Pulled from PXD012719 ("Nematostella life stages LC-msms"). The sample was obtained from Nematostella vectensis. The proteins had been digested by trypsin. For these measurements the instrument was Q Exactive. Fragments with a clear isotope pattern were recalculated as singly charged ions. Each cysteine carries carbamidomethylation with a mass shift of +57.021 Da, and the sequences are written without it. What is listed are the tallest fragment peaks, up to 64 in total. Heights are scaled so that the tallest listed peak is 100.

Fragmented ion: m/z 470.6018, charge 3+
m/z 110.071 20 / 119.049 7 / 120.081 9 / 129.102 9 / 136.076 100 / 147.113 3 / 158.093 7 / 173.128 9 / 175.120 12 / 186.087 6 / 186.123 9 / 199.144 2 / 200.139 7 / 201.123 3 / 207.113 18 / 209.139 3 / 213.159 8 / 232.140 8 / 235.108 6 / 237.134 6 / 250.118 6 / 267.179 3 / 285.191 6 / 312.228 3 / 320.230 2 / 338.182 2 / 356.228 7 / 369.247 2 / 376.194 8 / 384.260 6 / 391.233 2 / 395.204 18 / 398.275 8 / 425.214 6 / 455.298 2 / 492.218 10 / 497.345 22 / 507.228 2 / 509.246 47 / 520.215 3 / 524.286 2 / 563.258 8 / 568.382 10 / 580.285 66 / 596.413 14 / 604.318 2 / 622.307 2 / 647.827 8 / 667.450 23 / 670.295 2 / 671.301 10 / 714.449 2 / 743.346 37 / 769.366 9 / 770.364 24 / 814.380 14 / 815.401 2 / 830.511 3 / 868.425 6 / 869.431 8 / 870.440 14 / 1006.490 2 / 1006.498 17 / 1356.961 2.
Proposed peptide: GKVIVVAYANYGR (prob. 99%)
Mods: none; Chemical formula: C65H104N18O17; Precursor error: +0.6 ppm; Matched intensity: 65%; Backbone bonds with an ion: 11 of 12; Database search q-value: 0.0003; Measured neutral mass: 1408.784 Da; Order taken from the database: G1-K2
Fragment annotation:
y1	175.12
y2	232.14
y3	395.20
y4	509.25
y5	580.29
y6	743.35
y7	814.38
b2	186.12
b3	285.19
b4	398.28
b5	497.35
b6	596.41
b7	667.45
b8	830.51
y1-NH3	158.09
y4-NH3	492.22
y5-NH3	563.26
b3-H2O	267.18
int. AN	186.09
int. VV	199.14
int. AY-CO	207.11
int. VI	213.16
int. AY	235.11
int. VIV	312.23
Imm-Y	136.08